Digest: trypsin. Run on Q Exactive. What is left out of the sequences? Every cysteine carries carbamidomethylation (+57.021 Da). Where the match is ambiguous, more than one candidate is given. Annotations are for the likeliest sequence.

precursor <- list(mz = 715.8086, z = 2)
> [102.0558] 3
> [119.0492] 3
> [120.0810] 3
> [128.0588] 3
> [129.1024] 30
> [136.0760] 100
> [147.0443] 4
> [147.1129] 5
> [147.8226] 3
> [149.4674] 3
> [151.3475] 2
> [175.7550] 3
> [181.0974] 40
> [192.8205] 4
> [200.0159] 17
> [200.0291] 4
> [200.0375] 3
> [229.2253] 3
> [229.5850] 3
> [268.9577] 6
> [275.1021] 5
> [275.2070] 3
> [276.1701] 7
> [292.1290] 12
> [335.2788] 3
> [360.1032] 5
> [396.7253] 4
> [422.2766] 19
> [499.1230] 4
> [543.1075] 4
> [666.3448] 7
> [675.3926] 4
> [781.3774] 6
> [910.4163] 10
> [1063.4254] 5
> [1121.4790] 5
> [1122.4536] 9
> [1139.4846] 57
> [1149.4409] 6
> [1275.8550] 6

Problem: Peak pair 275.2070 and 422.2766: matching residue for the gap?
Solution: The residue matching the gap of 147.0696 is phenylalanine (F), residue mass 147.0684.

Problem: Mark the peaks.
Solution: {"102.0558": "imm. E", "120.0810": "imm. F", "129.1024": "y1-18", "136.0760": "imm. Y", "147.1129": "y1", "275.1021": "b2-17", "275.2070": "y2", "276.1701": "internal-FK", "292.1290": "b2", "360.1032": "internal-DED", "422.2766": "y3", "666.3448": "y5", "781.3774": "y6", "910.4163": "y7", "1121.4790": "y9-18", "1122.4536": "y9-17", "1139.4846": "y9"}

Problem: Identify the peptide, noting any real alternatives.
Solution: YQNDEDEDFKK
Estimated probability: 0.99

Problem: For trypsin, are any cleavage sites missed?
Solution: 1, after K10.

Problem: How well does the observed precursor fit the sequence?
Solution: Calc. m/z 715.8072, error +2.0 ppm.